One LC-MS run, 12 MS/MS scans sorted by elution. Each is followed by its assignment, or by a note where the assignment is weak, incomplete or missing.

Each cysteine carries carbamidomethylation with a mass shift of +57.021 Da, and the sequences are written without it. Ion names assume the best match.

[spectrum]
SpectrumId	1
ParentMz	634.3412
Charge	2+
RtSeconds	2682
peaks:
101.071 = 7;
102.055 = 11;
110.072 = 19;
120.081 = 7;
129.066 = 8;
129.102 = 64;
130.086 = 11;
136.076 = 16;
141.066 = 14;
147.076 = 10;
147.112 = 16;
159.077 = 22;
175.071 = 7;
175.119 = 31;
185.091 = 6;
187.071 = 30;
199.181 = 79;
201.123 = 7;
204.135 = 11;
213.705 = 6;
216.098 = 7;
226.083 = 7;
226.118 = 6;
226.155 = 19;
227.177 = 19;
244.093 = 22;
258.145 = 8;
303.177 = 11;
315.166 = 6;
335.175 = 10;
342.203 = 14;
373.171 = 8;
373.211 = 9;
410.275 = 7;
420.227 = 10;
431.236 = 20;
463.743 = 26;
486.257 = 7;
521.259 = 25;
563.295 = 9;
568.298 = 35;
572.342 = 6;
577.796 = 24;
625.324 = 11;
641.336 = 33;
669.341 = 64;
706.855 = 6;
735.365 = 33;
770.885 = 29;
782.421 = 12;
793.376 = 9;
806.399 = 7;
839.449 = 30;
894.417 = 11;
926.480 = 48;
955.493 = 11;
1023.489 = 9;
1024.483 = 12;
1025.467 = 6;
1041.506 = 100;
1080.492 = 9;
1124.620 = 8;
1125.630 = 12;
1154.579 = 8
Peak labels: 175.119 y1 +R, 303.177 y2 +Q, 431.236 y3 +Q, 568.298 y4 +H, 669.341 y5 +T, 335.175 y5++, 782.421 y6 +I, 839.449 y7 +G, 420.227 y7++, 926.480 y8 +S, 463.743 y8++, 1041.506 y9 +D, 521.259 y9++, 1154.579 y10 +L, 577.796 y10++, 227.177 b2 +LL, 342.203 b3 +D, 486.257 b5 +SG, 1023.489 y9-H2O, 1024.483 y9-NH3, 199.181 a2, 258.145 internal SGI, 373.171 internal LDSG, 101.071 Imm-Q, 110.072 Imm-H
Peptide: LLDSGITHQQR
Certainty: high
Share of listed intensity explained: 55%
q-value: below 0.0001
Observed mass: 1266.668 Da
Order not fixed by the main ion series: none

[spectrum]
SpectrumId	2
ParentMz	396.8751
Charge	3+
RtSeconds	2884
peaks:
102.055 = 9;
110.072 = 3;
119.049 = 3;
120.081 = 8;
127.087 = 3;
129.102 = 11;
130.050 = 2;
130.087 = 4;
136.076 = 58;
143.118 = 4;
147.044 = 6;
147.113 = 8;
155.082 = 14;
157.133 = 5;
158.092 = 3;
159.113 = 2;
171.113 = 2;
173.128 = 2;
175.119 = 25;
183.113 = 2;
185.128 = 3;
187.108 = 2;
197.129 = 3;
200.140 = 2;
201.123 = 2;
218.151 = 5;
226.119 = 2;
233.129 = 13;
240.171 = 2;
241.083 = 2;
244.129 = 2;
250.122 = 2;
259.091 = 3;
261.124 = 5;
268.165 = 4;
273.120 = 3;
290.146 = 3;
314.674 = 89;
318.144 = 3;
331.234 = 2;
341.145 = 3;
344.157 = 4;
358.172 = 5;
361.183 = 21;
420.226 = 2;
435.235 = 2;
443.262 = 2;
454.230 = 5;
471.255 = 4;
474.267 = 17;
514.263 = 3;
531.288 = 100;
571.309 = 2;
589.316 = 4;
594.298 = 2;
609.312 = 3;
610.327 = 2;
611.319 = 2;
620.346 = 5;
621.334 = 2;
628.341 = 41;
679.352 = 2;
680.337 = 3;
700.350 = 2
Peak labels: 147.113 y1 +K, 218.151 y2 +A, 331.234 y3 +L, 589.316 y5 +EE, 244.129 b2 +KD, 358.172 b3 +N, 471.255 b4 +I, 129.102 y1-H2O, 130.087 y1-NH3, 200.140 y2-H2O, 201.123 y2-NH3, 571.309 y5-H2O, 700.350 y6-H2O, 226.119 b2-H2O, 341.145 b3-NH3, 454.230 b4-NH3, 443.262 a4, 102.055 Imm-E
Peptide: KDNIEEELAK
Certainty: fairly high
Share of listed intensity explained: 13%
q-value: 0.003
Source protein: Calnexin (DPMN_073449, A0A9D4HD71)
Observed mass: 1187.603 Da
Order not fixed by the main ion series: K1-D2

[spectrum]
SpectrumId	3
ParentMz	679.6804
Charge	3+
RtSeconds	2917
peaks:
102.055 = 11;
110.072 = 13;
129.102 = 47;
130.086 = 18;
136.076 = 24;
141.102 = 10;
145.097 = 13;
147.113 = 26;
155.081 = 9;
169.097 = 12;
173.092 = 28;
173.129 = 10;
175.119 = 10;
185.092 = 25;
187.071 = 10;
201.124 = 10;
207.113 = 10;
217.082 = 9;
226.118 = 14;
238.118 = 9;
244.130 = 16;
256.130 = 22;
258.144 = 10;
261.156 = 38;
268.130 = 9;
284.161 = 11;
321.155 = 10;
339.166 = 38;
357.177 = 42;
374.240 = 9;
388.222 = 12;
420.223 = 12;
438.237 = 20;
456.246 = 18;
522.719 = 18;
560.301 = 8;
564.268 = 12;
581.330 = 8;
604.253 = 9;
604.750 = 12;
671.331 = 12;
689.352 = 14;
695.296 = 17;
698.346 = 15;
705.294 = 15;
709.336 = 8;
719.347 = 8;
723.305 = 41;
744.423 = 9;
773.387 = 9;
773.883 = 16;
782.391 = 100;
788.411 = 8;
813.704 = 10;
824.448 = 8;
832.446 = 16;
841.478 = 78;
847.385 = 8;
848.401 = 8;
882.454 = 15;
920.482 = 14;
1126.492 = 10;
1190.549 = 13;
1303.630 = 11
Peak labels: 147.113 y1 +K, 261.156 y2 +N, 374.240 y3 +I, 744.423 y7, 841.478 y8 +P, 698.346 y13++, 782.391 y15++ +PA, 882.454 y17++ +TV, 173.092 b2 +TA, 129.102 y1-H2O, 130.086 y1-NH3, 244.130 y2-NH3, 824.448 y8-NH3, 773.387 y15-H2O++, 773.883 y15-NH3++, 155.081 b2-H2O, 256.130 b3-H2O, 357.177 b4-H2O, 456.246 b5-H2O, 145.097 a2, 141.102 internal PA-CO, 169.097 internal PA, 173.129 internal TV-CO, 201.124 internal TV, 217.082 internal SE, 581.330 internal PPTTAI, 102.055 Imm-E, 110.072 Imm-H
Peptide: TATTVPASENSHPPTTAINK
Certainty: fairly high
Share of listed intensity explained: 55%
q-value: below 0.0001
Source protein: Serine/threonine protein phosphatase 2A regulatory subunit (DPMN_096078, A0A9D4L8K3)
Observed mass: 2036.019 Da
Order not fixed by the main ion series: T1-A2, T4-V5, P6-A7, S8-H12, P14-A17

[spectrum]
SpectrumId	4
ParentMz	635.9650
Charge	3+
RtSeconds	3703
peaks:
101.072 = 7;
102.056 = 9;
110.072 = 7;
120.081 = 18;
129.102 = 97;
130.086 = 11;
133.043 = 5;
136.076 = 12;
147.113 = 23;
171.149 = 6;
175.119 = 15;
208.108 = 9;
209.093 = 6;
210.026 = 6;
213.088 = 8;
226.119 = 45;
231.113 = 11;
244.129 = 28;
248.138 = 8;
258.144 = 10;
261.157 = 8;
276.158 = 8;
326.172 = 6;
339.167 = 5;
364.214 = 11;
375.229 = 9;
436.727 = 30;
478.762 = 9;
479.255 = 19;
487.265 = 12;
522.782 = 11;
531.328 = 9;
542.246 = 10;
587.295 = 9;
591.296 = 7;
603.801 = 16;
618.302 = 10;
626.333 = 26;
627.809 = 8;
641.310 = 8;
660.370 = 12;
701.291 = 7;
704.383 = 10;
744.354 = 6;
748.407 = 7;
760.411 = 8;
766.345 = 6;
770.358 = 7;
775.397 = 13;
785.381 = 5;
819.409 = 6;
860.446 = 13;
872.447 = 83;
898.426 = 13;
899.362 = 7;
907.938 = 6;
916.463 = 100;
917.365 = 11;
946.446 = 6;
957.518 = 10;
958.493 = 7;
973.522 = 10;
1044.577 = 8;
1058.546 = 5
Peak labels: 147.113 y1 +K, 531.328 y4 +ERV, 660.370 y5 +E, 775.397 y6 +D, 872.447 y7 +P, 436.727 y7++, 1058.546 y9 +SV, 766.345 y13++, 129.102 y1-H2O, 130.086 y1-NH3, 701.291 b6-H2O, 917.365 b8-H2O, 101.072 a1, 248.138 a2, 102.056 Imm-E, 120.081 Imm-F
Peptide: QFVDNDESVPDEERVK
Certainty: fairly high
Share of listed intensity explained: 37%
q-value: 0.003
Source protein: Replication protein A C-terminal domain-containing protein (DPMN_064108, A0A9D4HKS6)
Observed mass: 1904.873 Da
Order not fixed by the main ion series: Q1-V3, D4-E7, S8-V9, E13-V15

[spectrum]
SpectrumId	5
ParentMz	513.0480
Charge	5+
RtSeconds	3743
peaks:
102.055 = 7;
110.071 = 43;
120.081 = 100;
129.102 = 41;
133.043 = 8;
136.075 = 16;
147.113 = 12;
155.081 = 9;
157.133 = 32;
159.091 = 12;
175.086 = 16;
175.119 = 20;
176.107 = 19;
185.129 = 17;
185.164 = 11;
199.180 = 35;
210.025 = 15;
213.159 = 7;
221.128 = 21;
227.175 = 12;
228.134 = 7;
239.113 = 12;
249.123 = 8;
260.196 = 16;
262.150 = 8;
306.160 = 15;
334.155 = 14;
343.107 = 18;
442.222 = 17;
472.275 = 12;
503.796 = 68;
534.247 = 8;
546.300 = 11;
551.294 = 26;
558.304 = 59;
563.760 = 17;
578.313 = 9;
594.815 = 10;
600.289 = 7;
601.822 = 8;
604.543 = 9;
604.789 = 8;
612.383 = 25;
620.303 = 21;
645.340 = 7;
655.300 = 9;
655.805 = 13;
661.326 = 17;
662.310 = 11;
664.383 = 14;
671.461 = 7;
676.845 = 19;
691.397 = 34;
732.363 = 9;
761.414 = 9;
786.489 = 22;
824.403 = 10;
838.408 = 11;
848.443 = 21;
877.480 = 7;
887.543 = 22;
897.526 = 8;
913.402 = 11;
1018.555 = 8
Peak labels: 175.119 y1 +R, 262.150 y2 +S, 546.300 y5 +GQV, 661.326 y6 +D, 102.055 Imm-E, 110.071 Imm-H, 120.081 Imm-F, 159.091 Imm-W
Peptide: FFREEVAPHSEQWEKDGQVSR
Certainty: low
Observed mass: 2560.204 Da

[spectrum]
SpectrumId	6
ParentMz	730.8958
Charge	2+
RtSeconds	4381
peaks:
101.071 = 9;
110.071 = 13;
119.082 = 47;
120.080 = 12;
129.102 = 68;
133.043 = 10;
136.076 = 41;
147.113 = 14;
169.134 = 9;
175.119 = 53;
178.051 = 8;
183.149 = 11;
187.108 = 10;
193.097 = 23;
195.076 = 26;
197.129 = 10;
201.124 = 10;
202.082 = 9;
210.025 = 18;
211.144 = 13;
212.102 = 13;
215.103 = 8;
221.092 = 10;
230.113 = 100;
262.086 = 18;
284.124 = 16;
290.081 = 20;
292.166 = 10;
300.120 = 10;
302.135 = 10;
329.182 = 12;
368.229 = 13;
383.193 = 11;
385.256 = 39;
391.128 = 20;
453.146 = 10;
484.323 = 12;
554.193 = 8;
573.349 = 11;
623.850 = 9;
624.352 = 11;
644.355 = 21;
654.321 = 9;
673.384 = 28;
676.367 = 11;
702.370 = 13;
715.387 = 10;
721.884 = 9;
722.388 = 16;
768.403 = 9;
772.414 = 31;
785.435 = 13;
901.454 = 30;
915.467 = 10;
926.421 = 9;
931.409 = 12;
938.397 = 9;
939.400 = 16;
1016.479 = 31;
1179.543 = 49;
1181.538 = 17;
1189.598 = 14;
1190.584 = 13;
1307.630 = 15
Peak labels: 175.119 y1 +R, 573.349 y4 +ELR, 623.850 y10++, 673.384 y11++ +V, 215.103 b2 +DV, 302.135 b3 +S, 676.367 b6 +VKF, 768.403 y6-NH3, 915.467 y7-NH3, 284.124 b3-H2O, 383.193 b4-H2O, 187.108 a2, 722.388 parent-NH3++, 120.080 Imm-F, 624.352 y10++ 13C
Peptide: DVSVKFPDELRR
Certainty: high
Share of listed intensity explained: 19%
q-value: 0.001
Source protein: Uncharacterized protein (DPMN_034226, A0A9D4M8K8)
Observed mass: 1459.777 Da
Order not fixed by the main ion series: V4-F6, P7-D8, E9-R11

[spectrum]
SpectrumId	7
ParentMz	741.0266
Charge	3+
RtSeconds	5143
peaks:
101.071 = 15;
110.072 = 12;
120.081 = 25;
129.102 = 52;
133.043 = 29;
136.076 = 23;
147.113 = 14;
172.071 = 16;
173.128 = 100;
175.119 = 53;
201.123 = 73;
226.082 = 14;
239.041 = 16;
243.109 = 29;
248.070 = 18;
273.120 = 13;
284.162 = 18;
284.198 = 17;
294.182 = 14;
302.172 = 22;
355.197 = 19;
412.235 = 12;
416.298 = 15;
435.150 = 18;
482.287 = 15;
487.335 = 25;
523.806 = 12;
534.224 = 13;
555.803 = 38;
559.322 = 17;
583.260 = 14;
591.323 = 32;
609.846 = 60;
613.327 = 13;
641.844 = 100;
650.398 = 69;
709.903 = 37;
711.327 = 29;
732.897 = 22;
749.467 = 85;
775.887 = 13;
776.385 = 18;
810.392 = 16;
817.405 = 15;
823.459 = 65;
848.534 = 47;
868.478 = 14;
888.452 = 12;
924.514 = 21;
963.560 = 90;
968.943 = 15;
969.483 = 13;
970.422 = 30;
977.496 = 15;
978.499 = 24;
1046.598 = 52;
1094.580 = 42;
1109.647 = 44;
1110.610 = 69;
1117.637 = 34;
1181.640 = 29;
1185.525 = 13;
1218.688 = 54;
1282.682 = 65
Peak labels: 175.119 y1 +R, 482.287 y4 +HAV, 613.327 y5 +M, 823.459 y7 +PI, 412.235 y7++, 924.514 y8 +T, 775.887 y14++, 172.071 b2 +NG, 243.109 b3 +A, 355.197 y6-NH3++, 226.082 b3-NH3, 101.071 Imm-Q, 110.072 Imm-H, 776.385 y14++ 13C
Peptide: NGASVNQPDEDGLTPIMHAVR
Certainty: fairly high
Share of listed intensity explained: 16%
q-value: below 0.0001
Source protein: Poly [ADP-ribose] polymerase (DPMN_097140, A0A9D4R635)
Observed mass: 2220.058 Da
Order not fixed by the main ion series: N1-G2, S4-Q7, P8-L13, P15-I16, H18-V20
Another precursor seems to contribute: TVTAM(+15.99)DVVYALKR/2 at m/z 741.90, with 201.123 b2, 302.172 b3, 416.298 y3, 487.335 y4, 650.398 y5, 749.467 y6, 848.534 y7, 963.560 y8, 1181.640 y10, 1282.682 y11

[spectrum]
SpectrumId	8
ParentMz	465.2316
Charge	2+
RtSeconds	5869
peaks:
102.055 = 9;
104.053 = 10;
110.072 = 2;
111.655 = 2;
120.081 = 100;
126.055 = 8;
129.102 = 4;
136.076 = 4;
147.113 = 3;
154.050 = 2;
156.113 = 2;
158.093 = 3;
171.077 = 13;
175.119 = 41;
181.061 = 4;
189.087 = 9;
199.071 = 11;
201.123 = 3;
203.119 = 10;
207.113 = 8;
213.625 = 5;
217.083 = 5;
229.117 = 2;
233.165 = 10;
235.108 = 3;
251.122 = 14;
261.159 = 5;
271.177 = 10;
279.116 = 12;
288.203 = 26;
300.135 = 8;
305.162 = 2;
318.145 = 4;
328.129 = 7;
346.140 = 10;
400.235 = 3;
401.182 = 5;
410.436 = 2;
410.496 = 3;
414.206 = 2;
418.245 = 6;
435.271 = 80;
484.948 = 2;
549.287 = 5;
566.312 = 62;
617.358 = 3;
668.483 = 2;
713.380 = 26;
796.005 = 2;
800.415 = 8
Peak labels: 175.119 y1 +R, 288.203 y2 +I, 435.271 y3 +F, 566.312 y4 +M, 713.380 y5 +F, 800.415 y6 +S, 217.083 b2 +ES, 158.093 y1-NH3, 271.177 y2-NH3, 418.245 y3-NH3, 549.287 y4-NH3, 199.071 b2-H2O, 346.140 b3-H2O, 102.055 a1, 189.087 a2, 207.113 internal SF-CO, 233.165 internal FI-CO, 235.108 internal SF, 251.122 internal FM-CO, 261.159 internal FI, 279.116 internal FM, 104.053 Imm-M, 120.081 Imm-F
Peptide: ESFMFIR
Certainty: high
Share of listed intensity explained: 81%
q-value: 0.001
Source protein: Winged helix-turn-helix domain-containing protein (DPMN_075896, A0A9D3YKH3)
Observed mass: 928.449 Da
Order not fixed by the main ion series: none

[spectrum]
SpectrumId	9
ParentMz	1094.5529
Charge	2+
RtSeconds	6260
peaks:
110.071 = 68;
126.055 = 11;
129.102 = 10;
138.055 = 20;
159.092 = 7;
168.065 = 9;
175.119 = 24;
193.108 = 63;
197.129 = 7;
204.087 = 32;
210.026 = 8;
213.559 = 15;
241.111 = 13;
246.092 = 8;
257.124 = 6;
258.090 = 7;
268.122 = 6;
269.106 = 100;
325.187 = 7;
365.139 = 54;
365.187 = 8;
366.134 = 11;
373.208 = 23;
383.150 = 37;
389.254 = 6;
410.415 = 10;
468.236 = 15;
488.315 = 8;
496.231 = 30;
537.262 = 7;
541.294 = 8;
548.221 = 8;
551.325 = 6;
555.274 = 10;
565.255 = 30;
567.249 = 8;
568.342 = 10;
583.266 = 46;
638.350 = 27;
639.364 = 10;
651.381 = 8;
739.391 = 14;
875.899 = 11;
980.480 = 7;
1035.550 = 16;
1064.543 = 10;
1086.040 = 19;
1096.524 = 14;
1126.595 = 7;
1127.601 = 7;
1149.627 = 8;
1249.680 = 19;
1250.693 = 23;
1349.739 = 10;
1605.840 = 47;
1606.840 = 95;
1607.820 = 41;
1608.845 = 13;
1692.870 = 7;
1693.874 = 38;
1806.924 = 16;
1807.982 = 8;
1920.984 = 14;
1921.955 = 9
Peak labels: 175.119 y1 +R, 488.315 y4 +SLL, 651.381 y5 +Y, 1035.550 y8 +QQQ, 1249.680 y10 +TL, 1605.840 y13 +PCV, 1692.870 y14 +S, 269.106 b2 +HM, 383.150 b3 +N, 496.231 b4 +L, 583.266 b5 +S, 365.139 b3-H2O, 565.255 b5-H2O, 241.111 a2, 468.236 a4, 555.274 a5, 1086.040 parent-NH3++, 246.092 internal MN, 257.124 internal QQ, 258.090 internal PC, 110.071 Imm-H, 1250.693 y10 13C
Peptide: HMNLSPCVTLQQQYSLLR
Certainty: high
Share of listed intensity explained: 48%
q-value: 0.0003
Source protein: NADP-dependent oxidoreductase domain-containing protein (DPMN_070776, A0A9D4BVX2)
Observed mass: 2187.091 Da
Order not fixed by the main ion series: H1-M2, P6-V8, T9-L10, S15-L17

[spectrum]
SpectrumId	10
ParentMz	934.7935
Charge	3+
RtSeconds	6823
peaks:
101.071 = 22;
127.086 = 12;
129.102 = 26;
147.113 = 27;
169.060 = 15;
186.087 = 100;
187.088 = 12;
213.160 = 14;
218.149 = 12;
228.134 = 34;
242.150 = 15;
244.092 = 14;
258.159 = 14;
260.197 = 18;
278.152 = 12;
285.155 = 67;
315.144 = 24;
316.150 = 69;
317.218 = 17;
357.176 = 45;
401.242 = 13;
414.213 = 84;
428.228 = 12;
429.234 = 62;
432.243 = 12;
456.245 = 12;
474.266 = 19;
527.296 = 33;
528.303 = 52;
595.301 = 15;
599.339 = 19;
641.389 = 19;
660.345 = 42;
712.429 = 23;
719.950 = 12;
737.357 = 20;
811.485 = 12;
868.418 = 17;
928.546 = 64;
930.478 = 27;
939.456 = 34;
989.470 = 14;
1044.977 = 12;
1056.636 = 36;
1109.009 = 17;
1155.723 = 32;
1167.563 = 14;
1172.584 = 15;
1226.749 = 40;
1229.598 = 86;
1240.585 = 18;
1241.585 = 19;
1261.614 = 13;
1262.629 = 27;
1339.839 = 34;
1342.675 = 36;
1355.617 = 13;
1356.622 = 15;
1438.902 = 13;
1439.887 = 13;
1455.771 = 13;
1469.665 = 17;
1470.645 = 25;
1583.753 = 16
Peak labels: 147.113 y1 +K, 278.152 y2 +M, 989.470 y18++, 228.134 b2 +IN, 357.176 b3 +E, 129.102 y1-H2O, 1044.977 y19-NH3++, 1109.009 y20-NH3++, 101.071 Imm-Q
Peptide: INELVQQAEELGCEGKVEEAQGIMK
Certainty: low
Observed mass: 2801.359 Da
Another precursor seems to contribute: GQVLNDSDVACLYDGLK/2 at m/z 933.95, with 186.087 b2, 260.197 y2, 285.155 b3, 317.218 y3, 432.243 y4, 868.418 y7, 939.456 y8, 1240.585 y11, 1355.617 y12

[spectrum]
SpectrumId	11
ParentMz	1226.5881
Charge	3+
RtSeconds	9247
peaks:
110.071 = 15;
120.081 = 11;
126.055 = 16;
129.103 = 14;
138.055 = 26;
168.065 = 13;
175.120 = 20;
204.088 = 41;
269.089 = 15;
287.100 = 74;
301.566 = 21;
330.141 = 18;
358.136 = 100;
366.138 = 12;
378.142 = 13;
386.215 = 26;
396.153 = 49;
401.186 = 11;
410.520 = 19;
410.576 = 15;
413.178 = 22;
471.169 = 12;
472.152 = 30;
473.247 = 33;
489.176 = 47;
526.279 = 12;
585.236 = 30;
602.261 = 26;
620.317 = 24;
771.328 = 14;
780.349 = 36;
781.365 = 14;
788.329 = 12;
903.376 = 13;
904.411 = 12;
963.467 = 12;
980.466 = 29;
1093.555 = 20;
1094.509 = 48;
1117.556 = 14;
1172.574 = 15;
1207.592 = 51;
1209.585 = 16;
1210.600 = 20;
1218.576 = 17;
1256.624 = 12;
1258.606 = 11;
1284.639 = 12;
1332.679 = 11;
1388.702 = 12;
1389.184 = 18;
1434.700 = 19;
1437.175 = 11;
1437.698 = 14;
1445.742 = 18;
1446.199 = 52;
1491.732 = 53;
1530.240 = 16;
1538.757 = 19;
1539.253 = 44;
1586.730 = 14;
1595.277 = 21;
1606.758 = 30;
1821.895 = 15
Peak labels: 175.120 y1 +R, 386.215 y3 +PN, 473.247 y4 +S, 620.317 y5 +F, 780.349 y6 +C, 980.466 y8 +SL, 1094.509 y9 +N, 1207.592 y10 +I, 1434.700 y13 +GGI, 1491.732 y14 +G, 1606.758 y15 +D, 1117.556 y20++, 1538.757 y27++, 1595.277 y28++ +L, 287.100 b3 +DGN, 358.136 b4 +A, 489.176 b5 +M, 602.261 b6 +L, 788.329 b7 +W, 903.376 b8 +D, 1530.240 y27-NH3++, 269.089 b3-H2O, 471.169 b5-H2O, 472.152 b5-NH3, 585.236 b6-NH3, 330.141 a4, 110.071 Imm-H, 120.081 Imm-F, 1539.253 y27++ 13C
Peptide: DGNAMLWDLNEGKHLYTLDGGGIINSLCFSPNR
Certainty: high
Share of listed intensity explained: 59%
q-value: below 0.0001
Source protein: Small ribosomal subunit protein RACK1 (DPMN_025472, A0A9D4LPD0)
Observed mass: 3676.742 Da
Order not fixed by the main ion series: D1-N3, L9-K13, H14-L18, G21-I23, S26-L27, P31-N32

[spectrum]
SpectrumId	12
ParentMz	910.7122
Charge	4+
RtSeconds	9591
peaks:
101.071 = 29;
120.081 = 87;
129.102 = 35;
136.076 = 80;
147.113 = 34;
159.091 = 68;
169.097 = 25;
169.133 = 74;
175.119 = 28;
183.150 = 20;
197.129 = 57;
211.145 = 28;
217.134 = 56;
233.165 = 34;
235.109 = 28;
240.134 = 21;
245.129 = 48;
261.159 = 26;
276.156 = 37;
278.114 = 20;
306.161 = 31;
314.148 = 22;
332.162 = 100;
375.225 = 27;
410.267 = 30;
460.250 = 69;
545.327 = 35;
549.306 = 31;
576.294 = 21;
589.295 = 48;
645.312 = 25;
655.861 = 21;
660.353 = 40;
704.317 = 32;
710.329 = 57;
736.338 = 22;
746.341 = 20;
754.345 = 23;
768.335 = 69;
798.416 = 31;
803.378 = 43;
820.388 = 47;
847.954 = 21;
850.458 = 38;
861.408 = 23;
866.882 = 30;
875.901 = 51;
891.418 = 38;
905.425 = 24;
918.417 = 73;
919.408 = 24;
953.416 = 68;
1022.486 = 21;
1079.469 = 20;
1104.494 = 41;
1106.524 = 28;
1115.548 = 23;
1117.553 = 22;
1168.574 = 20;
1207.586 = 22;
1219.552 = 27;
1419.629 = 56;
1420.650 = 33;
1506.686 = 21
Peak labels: 147.113 y1 +K, 276.156 y2 +E, 375.225 y3 +V, 545.327 y5 +GI, 645.312 b6, 1168.574 b11, 798.416 b16++, 847.954 b17++ +V, 129.102 y1-H2O, 866.882 y16-NH3++, 576.294 b11-NH3++, 1207.586 b12-H2O, 101.071 Imm-Q, 120.081 Imm-F
Peptide: TSQSQLTSVVHGILSGVPVPFSPTDTNACNGIVEK
Certainty: low
Observed mass: 3638.820 Da

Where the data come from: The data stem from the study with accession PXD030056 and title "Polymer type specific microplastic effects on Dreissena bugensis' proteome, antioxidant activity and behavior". This sample is of Dreissena rostriformis bugensis origin. Recorded for this sample: material: digestive gland. The digest was prepared with trypsin. The peptides were measured on Q Exactive HF-X.